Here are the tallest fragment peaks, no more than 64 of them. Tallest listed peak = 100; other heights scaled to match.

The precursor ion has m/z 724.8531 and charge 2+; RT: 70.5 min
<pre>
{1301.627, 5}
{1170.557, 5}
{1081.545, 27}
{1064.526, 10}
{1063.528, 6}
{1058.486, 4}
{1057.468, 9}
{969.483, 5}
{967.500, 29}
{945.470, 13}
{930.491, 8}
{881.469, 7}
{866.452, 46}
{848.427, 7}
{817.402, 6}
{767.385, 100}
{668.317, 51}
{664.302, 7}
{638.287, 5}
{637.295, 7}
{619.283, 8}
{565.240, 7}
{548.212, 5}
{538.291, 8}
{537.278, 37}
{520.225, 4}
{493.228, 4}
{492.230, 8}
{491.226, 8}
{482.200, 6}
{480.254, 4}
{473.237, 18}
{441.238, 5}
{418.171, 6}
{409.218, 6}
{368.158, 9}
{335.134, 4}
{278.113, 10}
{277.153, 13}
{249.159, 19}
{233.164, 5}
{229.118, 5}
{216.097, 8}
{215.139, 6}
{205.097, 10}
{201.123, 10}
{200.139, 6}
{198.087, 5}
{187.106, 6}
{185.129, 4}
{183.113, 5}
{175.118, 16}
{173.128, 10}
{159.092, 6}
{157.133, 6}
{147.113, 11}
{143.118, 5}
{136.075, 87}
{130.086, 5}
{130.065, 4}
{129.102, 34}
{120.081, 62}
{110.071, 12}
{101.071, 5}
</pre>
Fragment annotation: 120.081 is immonium F, 136.075 is immonium Y, 173.128 is int(TV-CO), 175.118 is y1, 183.113 is int(TV-H2O), 198.087 is int(NT-H2O), 201.123 is int(TV), 205.097 is b2, 216.097 is int(NT), 278.113 is int(YN), 335.134 is int(GYN), 368.158 is b3, 409.218 is y3, 480.254 is y4, 482.200 is b4, 537.278 is y5, 565.240 is b5-H2O, 664.302 is b6-H2O, 668.317 is y6, 767.385 is y7, 866.452 is y8, 967.500 is y9, 1063.528 is y10-H2O, 1064.526 is y10-NH3, 1081.545 is y10, 1301.627 is y12
Suggested sequence: FGYNTVVMGASFR - very strong, 99%
Modified residues: none
Formula: C66H97N17O18S
Calculated monoisotopic mass: 1447.6918 Da
Mass error: -0.1 ppm
Bond coverage: 11 of 12
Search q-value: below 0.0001
Neutral mass: 1447.692 Da
Residues whose order the peaks leave open: S11-F12

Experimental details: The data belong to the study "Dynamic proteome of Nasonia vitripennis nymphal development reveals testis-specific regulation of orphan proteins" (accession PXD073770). The sample analysed here came from Nasonia vitripennis. Protease for the digest: trypsin. Measurements were performed with Q Exactive HF as the instrument.